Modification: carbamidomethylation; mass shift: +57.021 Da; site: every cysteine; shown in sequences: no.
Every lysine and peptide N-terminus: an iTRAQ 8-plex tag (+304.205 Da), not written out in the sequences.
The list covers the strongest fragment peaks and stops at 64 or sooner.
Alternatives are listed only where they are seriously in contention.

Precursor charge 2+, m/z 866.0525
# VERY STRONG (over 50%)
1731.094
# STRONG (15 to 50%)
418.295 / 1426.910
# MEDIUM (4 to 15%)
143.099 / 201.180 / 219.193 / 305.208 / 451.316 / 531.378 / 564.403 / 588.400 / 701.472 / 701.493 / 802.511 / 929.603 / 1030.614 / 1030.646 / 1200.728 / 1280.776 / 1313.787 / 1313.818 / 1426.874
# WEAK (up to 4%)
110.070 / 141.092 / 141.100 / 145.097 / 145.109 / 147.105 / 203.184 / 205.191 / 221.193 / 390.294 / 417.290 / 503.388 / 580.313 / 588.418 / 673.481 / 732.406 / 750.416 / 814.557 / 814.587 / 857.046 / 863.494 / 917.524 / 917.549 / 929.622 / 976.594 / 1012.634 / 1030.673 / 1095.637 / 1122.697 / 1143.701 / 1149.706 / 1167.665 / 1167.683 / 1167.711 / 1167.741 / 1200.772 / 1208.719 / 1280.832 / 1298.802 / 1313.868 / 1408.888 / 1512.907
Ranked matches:
- ILGLLDTHLK (99%)
Modified residues: only the fixed ones
Chemical formula: C66[13C]14H139N19[15N]2O20
Calculated monoisotopic mass: 1730.0916 Da
Explained intensity: 64%
Backbone bonds with an ion: 9 of 9
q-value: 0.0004
Protein match: Elongation factor 1-gamma (Eef1g, Q9D8N0)
Protein positions: 138-147
Species: Mus musculus
Neutral mass: 1730.090 Da
Identified fragments: 110.07 is Imm-H | 390.29 is a1 | 418.30 is b1 | 451.32 is y1 | 503.39 is a2 | 531.38 is b2 | 564.40 is y2 | 588.40 is b3 | 701.47 is y3 | 701.49 is b4 | 802.51 is y4 | 814.56 is b5 | 857.05 is parent-H2O^2+ | 917.52 is y5 | 929.60 is b6 | 1012.63 is b7-H2O | 1030.61 is y6 | 1030.65 is b7 | 1143.70 is y7 | 1149.71 is b8-H2O | 1167.71 is b8 | 1200.73 is y8 | 1280.78 is b9 | 1313.82 is y9 | 1731.09 is parent

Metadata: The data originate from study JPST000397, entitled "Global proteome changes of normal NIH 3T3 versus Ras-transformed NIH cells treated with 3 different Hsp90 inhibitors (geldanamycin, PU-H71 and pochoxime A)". Sampled organism(s): Mus musculus. Recorded for this sample: material: cultured fibroblast cells; time: 24 h treatment; medium: DMEM with 10% fetal bovine serum; mixed in run: normal NIH-3T3 and Ras-transformed NIH-3T3 cells treated with vehicle (DMSO), geldanamycin, PU-H71 or pochoxime A. Digestion enzyme: trypsin. The instrument in this experiment was TripleTOF 5600.